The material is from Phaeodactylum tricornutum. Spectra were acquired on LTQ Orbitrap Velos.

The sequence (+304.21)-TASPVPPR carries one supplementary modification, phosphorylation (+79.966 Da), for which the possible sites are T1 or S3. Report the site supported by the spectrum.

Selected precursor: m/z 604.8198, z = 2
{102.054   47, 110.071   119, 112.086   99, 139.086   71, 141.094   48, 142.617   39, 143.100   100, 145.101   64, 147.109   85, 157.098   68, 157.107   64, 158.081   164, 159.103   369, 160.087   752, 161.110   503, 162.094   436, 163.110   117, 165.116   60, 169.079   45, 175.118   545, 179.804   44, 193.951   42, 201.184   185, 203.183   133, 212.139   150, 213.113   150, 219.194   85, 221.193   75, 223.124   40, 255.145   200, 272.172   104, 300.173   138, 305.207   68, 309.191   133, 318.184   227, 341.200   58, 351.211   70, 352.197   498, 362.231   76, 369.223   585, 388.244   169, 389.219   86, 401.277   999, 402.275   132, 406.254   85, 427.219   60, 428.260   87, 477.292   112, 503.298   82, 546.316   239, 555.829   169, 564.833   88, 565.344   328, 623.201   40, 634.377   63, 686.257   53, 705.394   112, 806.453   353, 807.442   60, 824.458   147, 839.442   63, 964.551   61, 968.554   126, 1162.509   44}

The site of modification is S3; the peptide is (+304.21)-TAS(+79.97)PVPPR. Agreement with b_1 at 406.254 and b_2 at 477.292 is found for S3 but not for T1.

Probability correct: 0.99
Fragment matches:
175.118 y_1
272.172 y_2
369.223 y_3
565.344 y_5
406.254 b_1
477.292 b_2
157.107 y_1-18
255.145 y_2-17
351.211 y_3-18
352.197 y_3-17
634.377 y_6-98
705.394 y_7-98
546.316 b_3-98
555.829 p-98(2+)
112.086 Imm-R-17
305.207 intact tag